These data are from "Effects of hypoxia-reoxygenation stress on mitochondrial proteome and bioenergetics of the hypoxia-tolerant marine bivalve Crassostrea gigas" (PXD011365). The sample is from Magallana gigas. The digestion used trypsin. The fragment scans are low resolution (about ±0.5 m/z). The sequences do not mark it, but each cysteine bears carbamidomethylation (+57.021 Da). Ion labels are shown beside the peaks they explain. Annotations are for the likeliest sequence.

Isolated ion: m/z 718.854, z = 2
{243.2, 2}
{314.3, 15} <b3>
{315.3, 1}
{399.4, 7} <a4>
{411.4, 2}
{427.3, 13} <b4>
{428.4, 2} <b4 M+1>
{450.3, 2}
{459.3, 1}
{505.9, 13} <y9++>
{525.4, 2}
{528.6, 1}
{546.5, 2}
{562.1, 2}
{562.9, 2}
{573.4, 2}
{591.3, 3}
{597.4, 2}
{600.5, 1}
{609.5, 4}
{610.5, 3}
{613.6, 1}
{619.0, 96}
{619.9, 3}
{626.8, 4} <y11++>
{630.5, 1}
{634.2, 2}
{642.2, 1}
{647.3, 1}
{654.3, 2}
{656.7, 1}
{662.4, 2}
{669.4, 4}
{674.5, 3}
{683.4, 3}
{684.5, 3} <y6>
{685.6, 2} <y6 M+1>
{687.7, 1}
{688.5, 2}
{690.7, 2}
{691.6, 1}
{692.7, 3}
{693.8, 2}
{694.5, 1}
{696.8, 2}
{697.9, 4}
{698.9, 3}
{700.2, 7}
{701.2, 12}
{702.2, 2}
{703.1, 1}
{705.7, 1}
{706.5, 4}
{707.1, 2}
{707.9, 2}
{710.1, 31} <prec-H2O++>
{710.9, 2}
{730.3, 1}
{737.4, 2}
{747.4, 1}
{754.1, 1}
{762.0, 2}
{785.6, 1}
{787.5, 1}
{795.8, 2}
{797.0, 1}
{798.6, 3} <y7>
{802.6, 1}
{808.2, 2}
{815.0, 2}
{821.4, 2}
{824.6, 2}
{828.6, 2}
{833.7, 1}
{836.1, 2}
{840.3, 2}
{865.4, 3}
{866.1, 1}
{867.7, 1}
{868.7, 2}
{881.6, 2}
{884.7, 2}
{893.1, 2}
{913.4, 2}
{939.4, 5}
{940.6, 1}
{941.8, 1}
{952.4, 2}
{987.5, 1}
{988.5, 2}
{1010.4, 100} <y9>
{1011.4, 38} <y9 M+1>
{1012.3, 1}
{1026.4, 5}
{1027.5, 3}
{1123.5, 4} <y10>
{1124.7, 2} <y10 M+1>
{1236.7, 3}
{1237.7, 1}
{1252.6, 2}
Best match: IAEIPDNSFSSTR (very strong)
Modifications: none | Chemical formula: C61H97N17O23 | Theoretical neutral mass: 1435.6943 Da | Explained intensity: 46%